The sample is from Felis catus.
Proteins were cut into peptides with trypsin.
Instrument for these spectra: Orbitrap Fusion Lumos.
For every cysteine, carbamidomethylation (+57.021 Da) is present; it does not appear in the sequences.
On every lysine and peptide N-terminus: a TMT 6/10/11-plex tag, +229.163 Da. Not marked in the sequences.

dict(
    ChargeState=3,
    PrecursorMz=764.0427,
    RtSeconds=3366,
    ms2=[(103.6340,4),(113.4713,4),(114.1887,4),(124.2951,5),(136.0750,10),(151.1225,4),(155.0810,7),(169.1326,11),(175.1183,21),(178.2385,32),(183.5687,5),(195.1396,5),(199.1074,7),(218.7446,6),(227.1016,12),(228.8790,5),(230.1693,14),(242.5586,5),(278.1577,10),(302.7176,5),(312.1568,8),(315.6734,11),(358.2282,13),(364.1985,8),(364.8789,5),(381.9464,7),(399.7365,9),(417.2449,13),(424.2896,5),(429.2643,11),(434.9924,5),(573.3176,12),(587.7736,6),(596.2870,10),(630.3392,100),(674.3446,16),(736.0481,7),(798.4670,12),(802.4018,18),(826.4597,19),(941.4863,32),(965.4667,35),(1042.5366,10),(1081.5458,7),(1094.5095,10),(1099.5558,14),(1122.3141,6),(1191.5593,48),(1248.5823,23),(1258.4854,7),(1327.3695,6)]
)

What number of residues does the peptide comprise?
Number of residues: 19.

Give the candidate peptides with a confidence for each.
1) QASGGPVDTGPEYQQELER	0.99

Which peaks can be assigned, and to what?
* 136.0750 = Imm-Y
* 155.0810 = int(GP)
* 175.1183 = y1+
* 199.1074 = int(PE-CO)
* 227.1016 = int(PE)
* 230.1693 = intact tag
* 312.1568 = int(PVD)
* 358.2282 = b1+
* 417.2449 = y3+
* 429.2643 = b2+
* 573.3176 = b4+
* 587.7736 = y9-NH3++
* 596.2870 = y9++
* 630.3392 = b5+
* 674.3446 = y5+
* 798.4670 = a7+
* 802.4018 = y6+
* 826.4597 = b7+
* 941.4863 = b8+
* 965.4667 = y7+
* 1042.5366 = b9+
* 1081.5458 = b10-H2O+
* 1094.5095 = y8+
* 1099.5558 = b10+
* 1191.5593 = y9+
* 1248.5823 = y10+